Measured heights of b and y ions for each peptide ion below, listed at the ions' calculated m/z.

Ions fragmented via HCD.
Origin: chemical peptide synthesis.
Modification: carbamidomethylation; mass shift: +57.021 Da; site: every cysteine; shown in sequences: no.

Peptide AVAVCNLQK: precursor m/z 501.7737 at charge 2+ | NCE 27
147.113 5 y1
171.113 45 b2
242.150 20 b3
275.171 3 y2
331.668 2 y5++
341.218 2 b4
381.202 5 y6++
388.255 2 y3
416.721 8 y7++
466.255 3 y8++
501.249 1 b5
502.298 5 y4
662.329 44 y5
761.397 29 y6
832.435 100 y7

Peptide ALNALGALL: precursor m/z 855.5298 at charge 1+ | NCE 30
185.128 9 b2
245.186 8 y2
299.171 74 b3
370.208 100 b4
483.293 16 b5
486.329 8 y5
540.314 22 b6
611.351 34 b7
724.435 15 b8

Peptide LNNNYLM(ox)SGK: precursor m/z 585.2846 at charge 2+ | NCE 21
147.113 2 y1
204.134 10 y2
228.134 65 b2
291.166 29 y3
342.177 14 b3
438.202 28 y4
456.220 14 b4
471.721 21 y8++
528.743 45 y9++
551.286 51 y5
619.283 17 b5
714.349 37 y6
732.367 6 b6
828.392 28 y7
879.403 9 b7
942.435 100 y8
1056.478 14 y9

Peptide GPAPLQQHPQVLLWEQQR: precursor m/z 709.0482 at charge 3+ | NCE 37
155.081 100 b2
175.119 17 y1
226.119 44 b3
303.178 6 y2
415.219 17 b8++
431.236 17 y3
436.255 2 b5
560.279 18 y4
648.857 5 y10++
717.386 8 y11++
746.358 50 y5
829.432 9 b8
845.445 3 y13++
859.442 29 y6
901.987 6 y14++
950.513 22 y15++
972.526 27 y7
986.032 5 y16++
1071.595 17 y8
1199.653 9 y9
1296.706 84 y10
1433.765 10 y11
1561.823 3 y12

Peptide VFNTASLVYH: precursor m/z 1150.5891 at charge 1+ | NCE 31
156.077 100 y1
319.140 78 y2
361.187 13 b3
418.208 41 y3
462.235 18 b4
531.293 32 y4
533.272 30 b5
618.325 31 y5
689.362 14 y6
733.388 29 b7
832.456 21 b8

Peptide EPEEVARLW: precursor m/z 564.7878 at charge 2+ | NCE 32
205.097 29 y1
227.103 4 b2
318.181 6 y2
356.145 3 b3
474.282 25 y3
500.267 10 y8++
545.319 100 y4
644.388 68 y5
773.430 37 y6
902.473 41 y7